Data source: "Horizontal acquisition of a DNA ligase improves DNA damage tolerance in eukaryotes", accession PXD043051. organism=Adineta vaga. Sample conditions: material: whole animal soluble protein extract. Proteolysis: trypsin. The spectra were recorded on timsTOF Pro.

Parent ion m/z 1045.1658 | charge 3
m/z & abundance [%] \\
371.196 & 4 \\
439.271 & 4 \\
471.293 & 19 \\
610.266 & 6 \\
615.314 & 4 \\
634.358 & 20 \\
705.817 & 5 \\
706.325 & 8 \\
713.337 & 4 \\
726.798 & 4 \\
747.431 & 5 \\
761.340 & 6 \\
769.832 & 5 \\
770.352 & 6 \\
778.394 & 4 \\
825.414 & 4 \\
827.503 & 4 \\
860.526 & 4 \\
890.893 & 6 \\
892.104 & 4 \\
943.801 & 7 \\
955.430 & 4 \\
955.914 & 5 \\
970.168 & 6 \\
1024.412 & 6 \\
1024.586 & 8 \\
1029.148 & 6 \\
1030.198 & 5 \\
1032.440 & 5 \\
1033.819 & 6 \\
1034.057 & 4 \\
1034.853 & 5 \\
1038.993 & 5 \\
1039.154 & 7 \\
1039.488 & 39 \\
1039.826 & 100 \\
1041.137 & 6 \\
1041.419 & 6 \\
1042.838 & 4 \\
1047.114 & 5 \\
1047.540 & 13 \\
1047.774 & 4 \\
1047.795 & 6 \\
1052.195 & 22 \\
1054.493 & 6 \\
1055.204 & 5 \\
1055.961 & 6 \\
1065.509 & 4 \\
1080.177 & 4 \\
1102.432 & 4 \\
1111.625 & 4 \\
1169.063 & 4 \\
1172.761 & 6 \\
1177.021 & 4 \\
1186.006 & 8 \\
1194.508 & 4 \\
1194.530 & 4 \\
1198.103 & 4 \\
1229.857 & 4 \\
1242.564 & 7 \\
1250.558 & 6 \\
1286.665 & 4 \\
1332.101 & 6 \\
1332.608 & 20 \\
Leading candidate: QEGC[Carbamidomethyl]QHFHLVSSQGANENSYLLYPQVK
Match probability: 90%
Molecular formula: C137H205N39O44S
Monoisotopic mass: 3132.4723 Da
Precursor error: +1.0 ppm
Neutral mass: 3132.476 Da
Residues whose order the peaks leave open: Q1-H8, L9-S12, G14-N16, N18-S19, P24-K27
Ion assignments:
precursor-NH3^3 13C: 1039.826
precursor-NH3^3: 1039.488
y5: 634.358
y4: 471.293
precursor-H2O^3: 1039.154
b10-NH3^2: 610.266
b22^2: 1250.558
b13-NH3^2: 761.340
b19^2: 1055.961
b16^2: 890.893
b23^2: 1332.101
b8: 1024.412
y6: 747.431
b12^2: 705.817
b13^2: 769.832
y7: 860.526
b17^2: 955.430